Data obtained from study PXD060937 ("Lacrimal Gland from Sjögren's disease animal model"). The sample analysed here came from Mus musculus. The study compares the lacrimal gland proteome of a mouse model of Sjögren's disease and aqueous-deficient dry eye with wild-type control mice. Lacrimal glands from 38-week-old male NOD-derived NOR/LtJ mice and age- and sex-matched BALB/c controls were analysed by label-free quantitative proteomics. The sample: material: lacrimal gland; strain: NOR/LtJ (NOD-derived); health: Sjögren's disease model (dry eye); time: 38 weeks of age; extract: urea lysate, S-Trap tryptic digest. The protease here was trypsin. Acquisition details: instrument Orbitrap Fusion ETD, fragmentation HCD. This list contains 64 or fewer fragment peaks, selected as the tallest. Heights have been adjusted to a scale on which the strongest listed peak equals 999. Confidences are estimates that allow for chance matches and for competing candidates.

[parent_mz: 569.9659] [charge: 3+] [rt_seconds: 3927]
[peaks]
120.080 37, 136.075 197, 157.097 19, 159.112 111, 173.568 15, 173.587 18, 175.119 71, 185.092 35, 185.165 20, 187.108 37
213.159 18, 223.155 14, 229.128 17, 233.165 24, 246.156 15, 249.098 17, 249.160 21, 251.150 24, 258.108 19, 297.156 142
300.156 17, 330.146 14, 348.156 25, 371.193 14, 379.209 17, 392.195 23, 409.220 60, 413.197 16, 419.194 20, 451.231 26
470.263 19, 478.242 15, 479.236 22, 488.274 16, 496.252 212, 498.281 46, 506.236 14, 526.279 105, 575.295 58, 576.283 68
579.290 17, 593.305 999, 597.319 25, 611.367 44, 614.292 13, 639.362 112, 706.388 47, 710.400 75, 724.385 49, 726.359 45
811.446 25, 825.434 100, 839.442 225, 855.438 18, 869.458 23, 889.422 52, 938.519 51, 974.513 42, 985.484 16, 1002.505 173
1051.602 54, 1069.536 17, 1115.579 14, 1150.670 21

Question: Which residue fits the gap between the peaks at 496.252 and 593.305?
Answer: Spacing 97.053 -> proline (P), residue mass 97.053.

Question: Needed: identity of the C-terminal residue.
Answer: R = arginine.

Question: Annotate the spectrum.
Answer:
175.119	y1
246.156	y2
409.220	y3
496.252	y4
593.305	y5
297.156	y5^2
706.388	y6
869.458	y7
1069.536	y9
526.279	b4
639.362	b5
710.400	b6
839.442	b7
1002.505	b8
229.128	y2-NH3
392.195	y3-NH3
478.242	y4-H2O
575.295	y5-H2O
576.283	y5-NH3
985.484	b8-NH3
233.165	a2
498.281	a4
611.367	a5
811.446	a7
974.513	a8
157.097	int PS-CO
185.092	int PS
223.155	int HI-CO
251.150	int HI
330.146	int PSY-H2O
348.156	int PSY
379.209	int QHI
413.197	int FQH
419.194	int PSYA
451.231	int HIAE
120.080	imm(F)
136.075	imm(Y)

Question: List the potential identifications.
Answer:
- LFQHIAEYLPSYAR | almost certain

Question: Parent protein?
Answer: Long-chain fatty acid transport protein 2 (Slc27a2, O35488), residues 542 to 555.

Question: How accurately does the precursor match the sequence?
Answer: The calculated m/z comes out at 569.9666, for an error of -1.3 ppm.